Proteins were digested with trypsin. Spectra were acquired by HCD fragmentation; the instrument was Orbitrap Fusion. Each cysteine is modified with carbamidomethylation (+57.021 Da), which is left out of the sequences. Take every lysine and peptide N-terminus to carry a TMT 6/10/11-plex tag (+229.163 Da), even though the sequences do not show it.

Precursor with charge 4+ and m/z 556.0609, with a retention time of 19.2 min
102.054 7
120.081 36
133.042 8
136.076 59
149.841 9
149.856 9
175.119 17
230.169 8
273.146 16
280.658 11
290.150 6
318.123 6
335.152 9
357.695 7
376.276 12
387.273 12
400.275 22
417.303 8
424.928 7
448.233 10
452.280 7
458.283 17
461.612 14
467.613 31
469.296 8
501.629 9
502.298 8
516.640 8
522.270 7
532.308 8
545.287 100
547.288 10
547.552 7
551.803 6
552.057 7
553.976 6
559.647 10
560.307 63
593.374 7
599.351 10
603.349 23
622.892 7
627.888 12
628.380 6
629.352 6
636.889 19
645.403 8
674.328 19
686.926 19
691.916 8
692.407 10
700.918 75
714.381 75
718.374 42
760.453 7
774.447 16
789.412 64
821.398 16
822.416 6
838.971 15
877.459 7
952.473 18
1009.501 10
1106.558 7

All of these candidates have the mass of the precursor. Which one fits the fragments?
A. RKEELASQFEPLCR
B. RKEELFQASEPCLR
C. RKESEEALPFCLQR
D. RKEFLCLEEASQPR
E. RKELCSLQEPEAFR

Answer: A
Matching b and y ions: 16 for A, 9 for B, 1 for C, 1 for D and 2 for E.

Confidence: 0.99
Peak labels: 102.054: imm. E | 120.081: imm. F | 133.042: imm. C(cam) | 175.119: y1 | 230.169: intact tag | 273.146: y4++ | 318.123: y2-NH3 | 335.152: y2 | 424.928: b7+++ | 448.233: y3 | 467.613: b8+++ | 516.640: b9+++ | 545.287: y4 | 551.803: parent-NH3++++ | 552.057: parent-NH3++++ iso1 | 559.647: b10+++ | 593.374: b6++ | 627.888: b7-H2O++ | 628.380: b7-NH3++ | 636.889: b7++ | 674.328: y5 | 691.916: b8-H2O++ | 692.407: b8-NH3++ | 700.918: b8++ | 774.447: b9++ | 821.398: y6 | 838.971: b10++